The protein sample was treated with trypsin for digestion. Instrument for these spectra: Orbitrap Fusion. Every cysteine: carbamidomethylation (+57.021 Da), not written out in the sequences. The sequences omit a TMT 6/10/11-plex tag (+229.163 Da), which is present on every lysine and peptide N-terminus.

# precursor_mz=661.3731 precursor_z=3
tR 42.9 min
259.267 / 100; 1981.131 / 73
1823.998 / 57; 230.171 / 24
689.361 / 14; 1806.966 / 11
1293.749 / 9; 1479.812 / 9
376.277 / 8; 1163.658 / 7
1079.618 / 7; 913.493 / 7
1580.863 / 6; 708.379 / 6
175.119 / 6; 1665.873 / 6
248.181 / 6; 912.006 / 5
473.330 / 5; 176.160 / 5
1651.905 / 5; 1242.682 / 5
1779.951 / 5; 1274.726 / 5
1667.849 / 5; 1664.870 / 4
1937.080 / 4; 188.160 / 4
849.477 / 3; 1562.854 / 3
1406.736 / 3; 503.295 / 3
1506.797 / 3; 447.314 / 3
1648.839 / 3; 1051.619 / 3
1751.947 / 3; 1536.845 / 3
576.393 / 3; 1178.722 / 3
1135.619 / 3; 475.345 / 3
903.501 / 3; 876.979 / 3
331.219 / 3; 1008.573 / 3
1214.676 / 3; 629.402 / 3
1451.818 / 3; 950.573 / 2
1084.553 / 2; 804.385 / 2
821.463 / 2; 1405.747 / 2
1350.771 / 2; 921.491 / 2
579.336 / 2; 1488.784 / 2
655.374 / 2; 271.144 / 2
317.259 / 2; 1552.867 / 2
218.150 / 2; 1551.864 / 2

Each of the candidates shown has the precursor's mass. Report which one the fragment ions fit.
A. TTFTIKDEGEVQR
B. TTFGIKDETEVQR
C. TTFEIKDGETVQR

C, sequence TTFEIKDGETVQR.

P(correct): 99%
Annotated peaks: 175.119 y1, 230.171 tag ion, 331.219 b1, 503.295 y4, 579.336 b3, 655.374 precursor-H2O+++, 689.361 y6, 708.379 b4, 804.385 y7, 821.463 b5, 1178.722 b6, 1274.726 y9, 1293.749 b7, 1350.771 b8, 1451.818 a9, 1479.812 b9, 1552.867 a10, 1562.854 b10-H2O, 1580.863 b10